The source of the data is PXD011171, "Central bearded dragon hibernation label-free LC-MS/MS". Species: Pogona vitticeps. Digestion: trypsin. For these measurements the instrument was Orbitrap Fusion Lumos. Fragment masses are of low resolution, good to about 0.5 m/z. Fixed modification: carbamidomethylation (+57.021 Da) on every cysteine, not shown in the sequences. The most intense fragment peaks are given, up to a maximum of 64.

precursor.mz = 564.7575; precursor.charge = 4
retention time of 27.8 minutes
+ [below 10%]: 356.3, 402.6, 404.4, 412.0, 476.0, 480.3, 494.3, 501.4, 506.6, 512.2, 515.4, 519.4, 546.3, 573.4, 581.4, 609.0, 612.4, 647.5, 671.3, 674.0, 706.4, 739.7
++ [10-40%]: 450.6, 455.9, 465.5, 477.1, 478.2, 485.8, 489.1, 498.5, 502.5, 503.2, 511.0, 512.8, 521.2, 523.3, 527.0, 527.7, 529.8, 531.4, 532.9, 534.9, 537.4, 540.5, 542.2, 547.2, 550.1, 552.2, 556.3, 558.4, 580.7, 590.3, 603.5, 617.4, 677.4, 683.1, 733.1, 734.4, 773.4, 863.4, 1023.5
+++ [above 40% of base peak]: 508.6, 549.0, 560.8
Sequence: GRSCDRINHHCEGSSVQTR
Match probability: 99%
Could also be: -
Theoretical neutral mass: 2255.0032 Da
Error: -1.0 ppm
Explained intensity: 31%
Source protein: Thrombospondin-1 isoform X1 (THBS1, A0A6J0TZG4)
Position in protein: 409-427
Species: Pogona vitticeps
Neutral mass: 2255.001 Da
Order taken from the database: G1-I7, S15-V16, Q17-R19
Peak labels: 404.4 is y3; 465.5 is b11 3+; 480.3 is b8 2+; 549.0 is b9 2+; 556.3 is b14 3+; 573.4 is y5-NH3; 580.7 is y10 2+; 590.3 is y5; 617.4 is b10 2+; 677.4 is y6; 706.4 is y12 2+; 734.4 is y7; 863.4 is y8; 1023.5 is y9